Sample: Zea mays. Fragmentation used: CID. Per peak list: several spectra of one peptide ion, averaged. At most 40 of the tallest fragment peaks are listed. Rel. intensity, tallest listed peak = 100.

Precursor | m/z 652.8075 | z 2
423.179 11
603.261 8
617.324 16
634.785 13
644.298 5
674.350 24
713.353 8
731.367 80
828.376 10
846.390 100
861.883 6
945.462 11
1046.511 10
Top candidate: EETVDGGTGNAVR, near certain
PTMs: none | Monoisotopic mass: 1303.6004 Da | Bonds covered: 6 of 12 | Order not shown by the fragments: T8-R13
What each peak is: y6 = 617.324, parent-NH3^2 = 644.298, y7 = 674.350, y8-H2O = 713.353, y8 = 731.367, y9-H2O = 828.376, y9 = 846.390, y10 = 945.462, y11 = 1046.511